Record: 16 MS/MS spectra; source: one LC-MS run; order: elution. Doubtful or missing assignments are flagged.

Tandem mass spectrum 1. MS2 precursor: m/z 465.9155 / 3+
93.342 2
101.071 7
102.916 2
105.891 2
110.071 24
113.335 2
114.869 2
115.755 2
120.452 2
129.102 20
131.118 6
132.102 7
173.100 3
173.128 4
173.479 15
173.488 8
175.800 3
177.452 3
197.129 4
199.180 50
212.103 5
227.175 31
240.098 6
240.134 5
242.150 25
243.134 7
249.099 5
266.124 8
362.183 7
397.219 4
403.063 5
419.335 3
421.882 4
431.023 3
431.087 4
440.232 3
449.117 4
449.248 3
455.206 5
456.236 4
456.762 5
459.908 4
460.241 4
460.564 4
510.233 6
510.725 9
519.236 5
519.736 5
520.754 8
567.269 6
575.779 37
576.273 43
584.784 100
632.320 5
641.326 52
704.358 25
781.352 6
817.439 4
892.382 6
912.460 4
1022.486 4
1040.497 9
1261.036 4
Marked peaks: no assignments
Best hit: no peptide assigned

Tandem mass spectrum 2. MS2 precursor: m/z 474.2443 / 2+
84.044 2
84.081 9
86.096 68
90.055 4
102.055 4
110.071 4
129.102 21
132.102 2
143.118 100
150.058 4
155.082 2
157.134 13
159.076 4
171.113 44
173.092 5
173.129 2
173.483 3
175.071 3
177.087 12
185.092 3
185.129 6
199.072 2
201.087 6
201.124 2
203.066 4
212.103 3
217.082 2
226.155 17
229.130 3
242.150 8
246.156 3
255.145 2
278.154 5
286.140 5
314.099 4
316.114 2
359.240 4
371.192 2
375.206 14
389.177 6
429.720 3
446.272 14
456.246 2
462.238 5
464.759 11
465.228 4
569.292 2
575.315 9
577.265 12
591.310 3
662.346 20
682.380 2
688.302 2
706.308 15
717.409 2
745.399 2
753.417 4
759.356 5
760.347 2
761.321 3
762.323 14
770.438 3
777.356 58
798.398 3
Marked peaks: [(90.055, "y1"), (246.156, "y2"), (359.240, "y3"), (446.272, "y4"), (575.315, "y5"), (662.346, "y6"), (171.113, "b2"), (286.140, "b3"), (429.720, "b8²⁺"), (229.130, "y2-NH3"), (759.356, "y7-H2O"), (760.347, "y7-NH3"), (143.118, "a2"), (173.129, "internal SI-CO"), (175.071, "internal DS-CO"), (199.072, "internal SE-H2O"), (201.124, "internal SI"), (203.066, "internal DS"), (217.082, "internal SE"), (84.044, "Imm-E-H2O"), (86.096, "Imm-L/I"), (102.055, "Imm-E")]
Best hit: GLDSESIRA
Certainty: 99%
Precursor mass error: +2.2 ppm; Backbone bonds with an ion: 7 of 8
Probable co-eluting peptide: GLAEDSPKM, charge 2, m/z 474.23; its peaks: y1 150.058, b3 242.150, y2 278.154, b4 371.192, y3 375.206, y4 462.238, y5 577.265, y6 706.308, b8 798.398

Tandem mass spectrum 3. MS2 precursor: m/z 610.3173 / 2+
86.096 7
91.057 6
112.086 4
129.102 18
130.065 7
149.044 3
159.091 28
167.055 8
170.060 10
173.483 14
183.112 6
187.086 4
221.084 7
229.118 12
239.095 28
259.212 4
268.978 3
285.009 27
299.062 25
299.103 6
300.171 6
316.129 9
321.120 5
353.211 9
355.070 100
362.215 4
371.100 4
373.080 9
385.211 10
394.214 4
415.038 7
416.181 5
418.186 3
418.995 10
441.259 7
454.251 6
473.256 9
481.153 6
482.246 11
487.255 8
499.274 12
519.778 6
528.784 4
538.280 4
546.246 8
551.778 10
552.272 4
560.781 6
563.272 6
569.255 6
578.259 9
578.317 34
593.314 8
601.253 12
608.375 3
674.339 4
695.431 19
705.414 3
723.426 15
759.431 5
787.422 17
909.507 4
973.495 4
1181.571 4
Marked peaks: [(418.186, "b3"), (546.246, "b4"), (674.339, "b5"), (787.422, "b6"), (394.214, "b6²⁺"), (973.495, "b7"), (487.255, "b7²⁺"), (551.778, "b8²⁺"), (229.118, "y2-H2O"), (482.246, "b4-CH4SO"), (723.426, "b6-CH4SO"), (385.211, "b6-H2O²⁺"), (909.507, "b7-CH4SO"), (759.431, "a6"), (578.317, "p-CH4SO²⁺"), (86.096, "Imm-L/I"), (112.086, "Imm-R-NH3"), (159.091, "Imm-W")]
Best hit: RM(+15.99)NQKLWEV
Certainty: 90%
Precursor mass error: +1.7 ppm; Backbone bonds with an ion: 6 of 8

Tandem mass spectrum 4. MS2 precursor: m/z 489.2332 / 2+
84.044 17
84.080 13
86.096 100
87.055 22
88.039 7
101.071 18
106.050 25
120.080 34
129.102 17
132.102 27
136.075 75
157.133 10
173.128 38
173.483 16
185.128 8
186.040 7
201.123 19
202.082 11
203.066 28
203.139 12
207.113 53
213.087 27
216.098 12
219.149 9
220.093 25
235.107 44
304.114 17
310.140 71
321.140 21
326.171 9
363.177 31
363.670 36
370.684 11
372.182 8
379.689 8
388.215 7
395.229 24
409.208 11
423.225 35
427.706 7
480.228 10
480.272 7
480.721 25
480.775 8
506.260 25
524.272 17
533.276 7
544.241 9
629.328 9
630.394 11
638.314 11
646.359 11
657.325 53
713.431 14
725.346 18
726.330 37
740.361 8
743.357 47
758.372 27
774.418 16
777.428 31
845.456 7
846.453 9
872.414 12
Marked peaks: [(106.050, "y1"), (220.093, "y2"), (321.140, "y3"), (743.357, "y7"), (235.107, "b2"), (544.241, "b5"), (657.325, "b6"), (758.372, "b7"), (872.414, "b8"), (88.039, "y1-H2O"), (202.082, "y2-H2O"), (203.066, "y2-NH3"), (304.114, "y3-NH3"), (725.346, "y7-H2O"), (726.330, "y7-NH3"), (740.361, "b7-H2O"), (207.113, "a2"), (629.328, "a6"), (480.228, "p-H2O²⁺"), (480.721, "p-NH3²⁺"), (213.087, "internal PD"), (216.098, "internal TN"), (310.140, "internal PPD"), (326.171, "internal PDI"), (423.225, "internal PPDI"), (524.272, "internal PPDIT"), (638.314, "internal PPDITN"), (86.096, "Imm-L/I"), (87.055, "Imm-N"), (136.075, "Imm-Y")]
Best hit: YAPPDITNS
Certainty: 90%
Precursor mass error: +1.7 ppm; Backbone bonds with an ion: 5 of 8

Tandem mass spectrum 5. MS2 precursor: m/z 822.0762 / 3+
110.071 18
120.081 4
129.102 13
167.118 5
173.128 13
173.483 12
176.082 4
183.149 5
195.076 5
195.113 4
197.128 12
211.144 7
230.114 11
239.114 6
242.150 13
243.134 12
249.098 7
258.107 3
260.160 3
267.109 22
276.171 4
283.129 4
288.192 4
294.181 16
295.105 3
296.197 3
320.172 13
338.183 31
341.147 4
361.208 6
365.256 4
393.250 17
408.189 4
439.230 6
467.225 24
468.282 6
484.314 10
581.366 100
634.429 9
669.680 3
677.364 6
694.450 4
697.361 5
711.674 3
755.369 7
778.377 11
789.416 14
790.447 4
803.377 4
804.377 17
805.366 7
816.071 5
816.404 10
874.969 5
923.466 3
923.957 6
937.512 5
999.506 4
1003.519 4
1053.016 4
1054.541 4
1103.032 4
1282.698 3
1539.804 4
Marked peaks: no assignments
Best hit: unassigned

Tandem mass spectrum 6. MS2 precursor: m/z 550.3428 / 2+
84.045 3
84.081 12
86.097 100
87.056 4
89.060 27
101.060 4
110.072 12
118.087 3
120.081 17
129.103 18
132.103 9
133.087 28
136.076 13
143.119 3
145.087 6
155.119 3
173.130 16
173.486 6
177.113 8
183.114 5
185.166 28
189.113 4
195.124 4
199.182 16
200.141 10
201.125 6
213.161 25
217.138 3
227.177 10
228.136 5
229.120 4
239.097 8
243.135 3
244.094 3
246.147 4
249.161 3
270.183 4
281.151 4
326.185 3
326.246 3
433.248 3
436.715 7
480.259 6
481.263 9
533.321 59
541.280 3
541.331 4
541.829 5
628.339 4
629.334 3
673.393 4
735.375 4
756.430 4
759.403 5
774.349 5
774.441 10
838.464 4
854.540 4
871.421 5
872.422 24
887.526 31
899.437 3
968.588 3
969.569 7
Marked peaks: [(132.103, "y1"), (246.147, "y2"), (673.393, "y6"), (774.441, "y7"), (887.526, "y8"), (213.161, "b2"), (326.246, "b3"), (854.540, "b8"), (968.588, "b9"), (228.136, "y2-H2O"), (229.120, "y2-NH3"), (756.430, "y7-H2O"), (185.166, "a2"), (541.829, "p-NH3²⁺"), (84.045, "Imm-E-H2O"), (84.081, "Imm-K-NH3"), (86.097, "Imm-L/I"), (87.056, "Imm-N")]
Best hit: VLLTKGIENI
Certainty: 85%
Precursor mass error: +5.6 ppm; Backbone bonds with an ion: 5 of 9

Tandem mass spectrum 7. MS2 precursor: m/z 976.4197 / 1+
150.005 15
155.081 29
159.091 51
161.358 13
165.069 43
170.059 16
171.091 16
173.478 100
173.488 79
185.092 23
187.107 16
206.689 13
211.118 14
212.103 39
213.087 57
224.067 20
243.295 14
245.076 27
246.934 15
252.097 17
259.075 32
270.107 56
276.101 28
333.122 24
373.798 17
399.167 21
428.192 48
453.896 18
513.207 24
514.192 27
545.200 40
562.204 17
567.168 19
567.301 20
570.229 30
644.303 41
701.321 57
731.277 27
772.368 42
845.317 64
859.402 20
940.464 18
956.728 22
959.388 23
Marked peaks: [(644.303, "y5"), (701.321, "y6"), (276.101, "b2"), (333.122, "b3"), (545.200, "b5"), (731.277, "b6"), (845.317, "b7"), (212.103, "b2-CH4SO"), (959.388, "p-NH3"), (270.107, "internal GPD"), (399.167, "internal PDW"), (513.207, "internal PDWN"), (159.091, "Imm-W")]
Best hit: M(+15.99)QGPDWNL
Certainty: 95%
Precursor mass error: +0.4 ppm; Backbone bonds with an ion: 5 of 7

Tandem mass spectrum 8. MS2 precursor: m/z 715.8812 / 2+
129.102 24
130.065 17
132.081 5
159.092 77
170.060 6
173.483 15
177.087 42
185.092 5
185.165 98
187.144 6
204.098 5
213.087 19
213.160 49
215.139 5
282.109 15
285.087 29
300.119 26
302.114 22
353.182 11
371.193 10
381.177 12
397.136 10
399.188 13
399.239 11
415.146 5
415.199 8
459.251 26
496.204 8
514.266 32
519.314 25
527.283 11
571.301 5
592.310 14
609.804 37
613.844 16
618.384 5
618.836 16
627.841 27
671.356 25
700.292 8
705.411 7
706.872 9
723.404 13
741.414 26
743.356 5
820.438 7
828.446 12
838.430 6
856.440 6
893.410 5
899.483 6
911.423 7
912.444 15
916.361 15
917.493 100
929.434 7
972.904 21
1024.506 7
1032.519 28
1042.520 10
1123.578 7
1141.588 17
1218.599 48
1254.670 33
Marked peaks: no assignments
Best hit: none found

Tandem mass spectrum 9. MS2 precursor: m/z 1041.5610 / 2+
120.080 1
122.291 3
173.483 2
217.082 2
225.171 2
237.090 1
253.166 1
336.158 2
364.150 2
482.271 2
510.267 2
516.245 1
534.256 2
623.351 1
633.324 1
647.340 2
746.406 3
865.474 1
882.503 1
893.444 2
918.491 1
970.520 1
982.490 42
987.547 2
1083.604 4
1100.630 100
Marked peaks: no assignments
Best hit: none found

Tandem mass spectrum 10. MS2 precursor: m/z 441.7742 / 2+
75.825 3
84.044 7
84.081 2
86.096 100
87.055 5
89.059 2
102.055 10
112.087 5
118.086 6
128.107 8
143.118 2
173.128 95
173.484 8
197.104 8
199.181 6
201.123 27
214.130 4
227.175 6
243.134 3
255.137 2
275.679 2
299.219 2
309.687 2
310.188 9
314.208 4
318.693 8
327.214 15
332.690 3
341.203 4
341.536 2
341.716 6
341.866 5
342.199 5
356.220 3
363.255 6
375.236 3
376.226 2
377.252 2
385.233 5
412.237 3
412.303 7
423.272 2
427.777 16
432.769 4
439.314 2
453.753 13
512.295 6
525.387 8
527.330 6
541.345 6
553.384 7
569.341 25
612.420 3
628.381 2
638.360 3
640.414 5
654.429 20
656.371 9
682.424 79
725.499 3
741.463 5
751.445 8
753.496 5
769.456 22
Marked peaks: no assignments
Best hit: no peptide assigned

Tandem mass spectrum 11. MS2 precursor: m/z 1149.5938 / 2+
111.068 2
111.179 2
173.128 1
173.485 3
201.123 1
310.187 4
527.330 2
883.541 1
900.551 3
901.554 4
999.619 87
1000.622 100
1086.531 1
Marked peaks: no assignments
Best hit: no confident match

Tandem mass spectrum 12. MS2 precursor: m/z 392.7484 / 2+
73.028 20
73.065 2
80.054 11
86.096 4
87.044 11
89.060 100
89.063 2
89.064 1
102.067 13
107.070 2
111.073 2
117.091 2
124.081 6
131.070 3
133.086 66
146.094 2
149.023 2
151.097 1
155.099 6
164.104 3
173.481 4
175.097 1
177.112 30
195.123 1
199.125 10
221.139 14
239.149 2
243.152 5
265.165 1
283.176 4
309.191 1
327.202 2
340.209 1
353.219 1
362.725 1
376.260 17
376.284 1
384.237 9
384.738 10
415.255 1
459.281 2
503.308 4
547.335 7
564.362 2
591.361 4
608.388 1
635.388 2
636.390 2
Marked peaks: no assignments
Best hit: no reliable match

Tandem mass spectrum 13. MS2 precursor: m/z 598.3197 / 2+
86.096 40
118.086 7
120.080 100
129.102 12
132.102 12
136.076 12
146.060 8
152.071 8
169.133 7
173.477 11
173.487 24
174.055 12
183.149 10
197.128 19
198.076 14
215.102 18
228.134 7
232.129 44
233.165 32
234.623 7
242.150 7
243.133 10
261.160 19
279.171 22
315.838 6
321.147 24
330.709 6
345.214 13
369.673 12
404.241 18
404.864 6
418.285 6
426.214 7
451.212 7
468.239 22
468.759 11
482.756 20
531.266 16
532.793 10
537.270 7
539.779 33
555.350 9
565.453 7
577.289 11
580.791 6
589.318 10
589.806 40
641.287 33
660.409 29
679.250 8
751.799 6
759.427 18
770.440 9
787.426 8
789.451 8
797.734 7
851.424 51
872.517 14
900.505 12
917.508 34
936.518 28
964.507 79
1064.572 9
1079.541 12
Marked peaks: no assignments
Best hit: unidentified

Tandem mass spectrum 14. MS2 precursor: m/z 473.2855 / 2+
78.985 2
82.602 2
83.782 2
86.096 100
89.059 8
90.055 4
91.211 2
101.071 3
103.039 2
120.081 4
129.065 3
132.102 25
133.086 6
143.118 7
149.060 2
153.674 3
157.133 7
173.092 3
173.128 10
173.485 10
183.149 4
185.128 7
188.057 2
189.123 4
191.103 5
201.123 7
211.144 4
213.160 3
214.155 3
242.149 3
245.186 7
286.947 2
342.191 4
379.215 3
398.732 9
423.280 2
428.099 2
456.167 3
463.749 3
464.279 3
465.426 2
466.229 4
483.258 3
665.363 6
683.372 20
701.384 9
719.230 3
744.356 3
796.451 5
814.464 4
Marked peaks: no assignments
Best hit: unidentified

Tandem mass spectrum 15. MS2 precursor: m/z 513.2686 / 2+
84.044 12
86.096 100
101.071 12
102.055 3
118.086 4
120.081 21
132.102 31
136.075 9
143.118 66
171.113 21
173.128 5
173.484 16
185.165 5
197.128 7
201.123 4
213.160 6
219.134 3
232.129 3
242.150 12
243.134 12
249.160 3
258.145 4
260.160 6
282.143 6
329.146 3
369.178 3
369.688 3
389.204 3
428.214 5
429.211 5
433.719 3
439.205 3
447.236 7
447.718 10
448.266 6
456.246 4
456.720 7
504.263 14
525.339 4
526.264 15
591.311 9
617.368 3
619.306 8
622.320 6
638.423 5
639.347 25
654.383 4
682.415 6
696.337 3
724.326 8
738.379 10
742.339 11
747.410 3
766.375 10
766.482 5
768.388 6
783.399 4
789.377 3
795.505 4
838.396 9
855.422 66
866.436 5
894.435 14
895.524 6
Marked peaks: [(132.102, "y1"), (260.160, "y2"), (389.204, "y3"), (526.264, "y4"), (855.422, "y7"), (428.214, "y7²⁺"), (171.113, "b2"), (766.375, "b7"), (894.435, "b8"), (447.718, "b8²⁺"), (242.150, "y2-H2O"), (243.134, "y2-NH3"), (838.396, "y7-NH3"), (439.205, "b8-NH3²⁺"), (143.118, "a2"), (258.145, "a3"), (738.379, "a7"), (866.436, "a8"), (504.263, "p-H2O²⁺"), (84.044, "Imm-E-H2O"), (86.096, "Imm-L/I"), (101.071, "Imm-Q"), (102.055, "Imm-E")]
Best hit: GLDLTHEQL
Certainty: 85%
Precursor mass error: +3.6 ppm; Backbone bonds with an ion: 5 of 8

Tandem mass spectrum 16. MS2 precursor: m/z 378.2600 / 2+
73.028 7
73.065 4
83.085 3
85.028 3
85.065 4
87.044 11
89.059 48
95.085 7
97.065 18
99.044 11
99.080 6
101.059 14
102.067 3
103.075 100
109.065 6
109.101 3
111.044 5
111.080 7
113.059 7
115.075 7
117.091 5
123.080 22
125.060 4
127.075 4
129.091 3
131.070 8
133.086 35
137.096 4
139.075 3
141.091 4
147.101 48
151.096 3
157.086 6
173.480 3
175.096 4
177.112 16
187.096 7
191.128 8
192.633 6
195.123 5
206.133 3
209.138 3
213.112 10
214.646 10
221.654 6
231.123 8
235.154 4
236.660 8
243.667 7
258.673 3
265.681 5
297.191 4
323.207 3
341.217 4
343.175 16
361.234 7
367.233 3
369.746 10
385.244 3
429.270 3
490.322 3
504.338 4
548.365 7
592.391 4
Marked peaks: no assignments
Best hit: none found

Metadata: Derived from Homo sapiens. Recorded for this sample: run type: fraction series; strain: SK-N-MC expressing HLA-A*02:01; material: cells; health: Ewing sarcoma; treatment: interferon gamma; dose: 100 IU/mL; time: 24 h; extract: HLA class I peptides (bb7.2 immunoprecipitation); fraction: 2. No enzymatic digestion preceded the measurement of these peptides. Fragment spectra were generated by HCD and measured on Orbitrap Fusion.